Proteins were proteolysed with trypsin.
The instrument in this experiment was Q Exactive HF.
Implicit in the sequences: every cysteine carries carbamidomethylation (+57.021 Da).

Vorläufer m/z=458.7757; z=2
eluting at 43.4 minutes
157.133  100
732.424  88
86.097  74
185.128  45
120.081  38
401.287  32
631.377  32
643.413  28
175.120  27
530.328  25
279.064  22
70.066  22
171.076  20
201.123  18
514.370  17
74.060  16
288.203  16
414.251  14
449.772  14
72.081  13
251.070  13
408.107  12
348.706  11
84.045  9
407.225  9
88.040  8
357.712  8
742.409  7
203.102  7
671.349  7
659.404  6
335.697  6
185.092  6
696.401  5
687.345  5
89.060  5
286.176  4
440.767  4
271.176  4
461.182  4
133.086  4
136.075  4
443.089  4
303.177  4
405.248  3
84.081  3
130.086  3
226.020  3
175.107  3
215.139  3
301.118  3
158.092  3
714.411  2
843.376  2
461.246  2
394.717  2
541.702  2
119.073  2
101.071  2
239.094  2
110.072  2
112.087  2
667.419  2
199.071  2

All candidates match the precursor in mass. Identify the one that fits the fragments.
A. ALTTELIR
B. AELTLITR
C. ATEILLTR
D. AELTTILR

A, peptide ALTTELIR.

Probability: 99%
Labelled peaks: 157.133 a2, 732.424 y6, 86.097 imm. L/I, 185.128 b2, 401.287 y3, 631.377 y5, 175.120 y1, 530.328 y4, 74.060 imm. T, 288.203 y2, 414.251 y7-H2O²⁺, 449.772 precursor-H2O²⁺, 84.045 imm. E-H2O, 357.712 y6-H2O²⁺, 203.102 internal TT, 185.092 internal TT-H2O, 286.176 b3, 271.176 y2-NH3, 175.107 internal TT-CO, 215.139 internal LT, 158.092 y1-NH3, 714.411 y6-H2O, 112.087 imm. R-NH3